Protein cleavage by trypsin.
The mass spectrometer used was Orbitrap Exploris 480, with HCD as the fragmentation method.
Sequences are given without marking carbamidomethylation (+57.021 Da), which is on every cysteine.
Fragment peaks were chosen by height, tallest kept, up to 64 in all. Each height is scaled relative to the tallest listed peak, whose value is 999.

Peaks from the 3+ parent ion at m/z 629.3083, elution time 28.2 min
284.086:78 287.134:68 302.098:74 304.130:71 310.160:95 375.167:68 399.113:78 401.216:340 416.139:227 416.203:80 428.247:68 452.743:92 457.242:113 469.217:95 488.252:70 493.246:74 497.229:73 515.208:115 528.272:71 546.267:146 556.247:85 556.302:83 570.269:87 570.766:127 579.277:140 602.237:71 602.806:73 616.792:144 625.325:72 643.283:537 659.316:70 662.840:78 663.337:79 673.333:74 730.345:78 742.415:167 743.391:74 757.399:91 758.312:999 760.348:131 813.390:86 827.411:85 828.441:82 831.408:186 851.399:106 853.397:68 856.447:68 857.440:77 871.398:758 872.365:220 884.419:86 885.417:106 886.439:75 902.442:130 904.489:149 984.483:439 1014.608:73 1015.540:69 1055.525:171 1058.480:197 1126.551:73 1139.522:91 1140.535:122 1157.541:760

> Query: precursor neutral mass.
(m/z − 1.00728) × 3 = 1884.903 Da.

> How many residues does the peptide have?
It has 18 residues.

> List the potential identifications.
TAMALTGNAALLDSSYMR
Estimated confidence: 99%
Other possibilities: -

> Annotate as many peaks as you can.
758.312 is y(6), 871.398 is y(7), 643.283 is y(5), 984.483 is y(8), 831.408 is b(9), 1055.525 is y(9), 902.442 is b(10), 885.417 is b(10)-NH3, 469.217 is y(3), 884.419 is b(10)-H2O, 813.390 is b(9)-H2O, 556.247 is y(4), 1126.551 is y(10), 304.130 is b(3), 528.272 is y(9)^2, 488.252 is b(5), 1015.540 is b(11), 853.397 is y(7)-H2O, 375.167 is b(4)

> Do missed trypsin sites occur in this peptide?
Missed sites: 0.